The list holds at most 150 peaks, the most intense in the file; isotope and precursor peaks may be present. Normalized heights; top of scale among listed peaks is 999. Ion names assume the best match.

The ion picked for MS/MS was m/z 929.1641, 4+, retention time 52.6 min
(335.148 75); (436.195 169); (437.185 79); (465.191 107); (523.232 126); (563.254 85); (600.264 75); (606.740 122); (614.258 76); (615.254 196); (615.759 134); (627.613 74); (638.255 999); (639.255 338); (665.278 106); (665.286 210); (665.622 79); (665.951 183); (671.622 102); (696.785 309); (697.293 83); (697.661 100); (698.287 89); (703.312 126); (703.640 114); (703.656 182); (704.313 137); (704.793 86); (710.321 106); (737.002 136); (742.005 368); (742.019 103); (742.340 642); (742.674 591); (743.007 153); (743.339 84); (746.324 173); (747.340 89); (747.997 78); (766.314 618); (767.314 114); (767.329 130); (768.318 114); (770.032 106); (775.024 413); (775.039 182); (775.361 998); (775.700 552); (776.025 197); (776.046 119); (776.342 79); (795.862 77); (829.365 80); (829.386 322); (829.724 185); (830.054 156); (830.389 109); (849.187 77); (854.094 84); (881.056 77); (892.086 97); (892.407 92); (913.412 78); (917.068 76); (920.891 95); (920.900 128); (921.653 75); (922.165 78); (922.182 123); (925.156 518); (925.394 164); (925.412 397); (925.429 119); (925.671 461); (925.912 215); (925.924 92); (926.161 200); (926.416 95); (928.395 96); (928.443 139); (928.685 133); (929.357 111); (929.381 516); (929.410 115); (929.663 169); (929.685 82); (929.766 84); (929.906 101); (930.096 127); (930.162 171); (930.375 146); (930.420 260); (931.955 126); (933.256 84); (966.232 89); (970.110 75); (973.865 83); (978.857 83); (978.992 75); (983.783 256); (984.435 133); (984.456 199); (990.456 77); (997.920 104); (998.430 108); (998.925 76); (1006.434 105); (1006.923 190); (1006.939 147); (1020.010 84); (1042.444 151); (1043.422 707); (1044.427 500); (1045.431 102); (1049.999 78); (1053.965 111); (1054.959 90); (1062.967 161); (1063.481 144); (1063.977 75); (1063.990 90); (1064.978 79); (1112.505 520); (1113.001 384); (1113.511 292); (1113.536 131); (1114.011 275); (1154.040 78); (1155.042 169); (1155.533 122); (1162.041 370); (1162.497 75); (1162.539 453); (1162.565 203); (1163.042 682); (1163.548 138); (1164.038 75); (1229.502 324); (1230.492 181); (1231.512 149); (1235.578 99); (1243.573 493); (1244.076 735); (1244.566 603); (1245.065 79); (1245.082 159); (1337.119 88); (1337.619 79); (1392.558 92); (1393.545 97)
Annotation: 335.148 -> y2; 436.195 -> y3; 523.232 -> y4; 742.005 -> b21^3+; 742.340 -> b21^3+ iso1; 742.674 -> b21^3+ iso2; 743.007 -> b21^3+ iso3; 775.024 -> b22^3+; 775.361 -> b22^3+ iso1; 775.700 -> b22^3+ iso2; 829.386 -> b23^3+; 829.724 -> b23^3+ iso1; 830.054 -> b23^3+ iso2; 830.389 -> b23^3+ iso3; 983.783 -> b26^3+; 1006.434 -> b19^2+; 1006.939 -> b19^2+ iso1; 1042.444 -> y8; 1053.965 -> b20-H2O^2+; 1062.967 -> b20^2+; 1112.505 -> b21^2+; 1113.001 -> b21^2+ iso1; 1113.511 -> b21^2+ iso2; 1114.011 -> b21^2+ iso3; 1162.041 -> b22^2+; 1162.539 -> b22^2+ iso1; 1163.042 -> b22^2+ iso2; 1163.548 -> b22^2+ iso3; 1243.573 -> b23^2+; 1244.076 -> b23^2+ iso1
Sequence: MYFLTAHHC(cam)GM(ox)GTASTAASIVVYWNYQNSTC(cam)R (prob. 30%); M(ox)YFLTAHHC(cam)GMGTASTAASIVVYWNYQNSTC(cam)R (prob. 5%)
The doubt is over which residue is modified.

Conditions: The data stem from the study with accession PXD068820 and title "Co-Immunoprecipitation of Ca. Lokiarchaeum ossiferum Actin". Sample organism: Candidatus Lokiarchaeum ossiferum. The sample: material: formaldehyde-crosslinked cell lysate; treatment: anti-Lokiactin antibody pull-down; extract: immunoprecipitation, on-bead digest. The enzyme used for digestion was trypsin. MS used: timsTOF HT.